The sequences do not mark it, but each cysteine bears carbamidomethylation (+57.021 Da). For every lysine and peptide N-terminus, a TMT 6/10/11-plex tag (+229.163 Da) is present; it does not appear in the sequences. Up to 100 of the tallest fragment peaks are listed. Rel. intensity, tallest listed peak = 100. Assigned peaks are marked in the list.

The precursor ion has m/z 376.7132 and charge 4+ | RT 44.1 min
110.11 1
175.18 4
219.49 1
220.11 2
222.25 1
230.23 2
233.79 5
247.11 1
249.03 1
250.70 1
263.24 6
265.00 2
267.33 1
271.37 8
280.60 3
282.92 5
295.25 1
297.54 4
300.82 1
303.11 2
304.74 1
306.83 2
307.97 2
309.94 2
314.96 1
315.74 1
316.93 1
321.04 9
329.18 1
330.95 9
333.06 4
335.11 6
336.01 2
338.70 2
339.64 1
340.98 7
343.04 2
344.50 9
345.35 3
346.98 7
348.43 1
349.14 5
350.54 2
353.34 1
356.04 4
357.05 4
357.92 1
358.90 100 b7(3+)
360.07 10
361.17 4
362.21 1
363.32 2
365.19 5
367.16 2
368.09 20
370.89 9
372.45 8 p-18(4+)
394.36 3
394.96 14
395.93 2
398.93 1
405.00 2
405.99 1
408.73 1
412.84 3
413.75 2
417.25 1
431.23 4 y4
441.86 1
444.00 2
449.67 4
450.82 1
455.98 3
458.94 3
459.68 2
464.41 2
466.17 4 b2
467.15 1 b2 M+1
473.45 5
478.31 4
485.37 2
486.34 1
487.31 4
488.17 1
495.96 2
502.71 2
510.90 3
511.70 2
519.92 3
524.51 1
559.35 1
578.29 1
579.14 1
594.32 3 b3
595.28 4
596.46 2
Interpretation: VHQTLHQANAR [95%]
Formula: C61[13C]4H107N22[15N]O18
Calculated monoisotopic mass: 1502.8269 Da
Error: -2.1 ppm
Measured neutral mass: 1502.824 Da
Peptide ends: one end was not made by the enzyme

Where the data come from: The biological material was derived from Rattus norvegicus. Experimental condition: strain: Han Wistar (RjHan:WI); time: 12 weeks on diet; diet: CDAA and CSAA animals mixed in one TMT plex. Digestion enzyme: trypsin. Run on Orbitrap Fusion Lumos, fragmented with CID. Fragment tolerance: 0.5 m/z.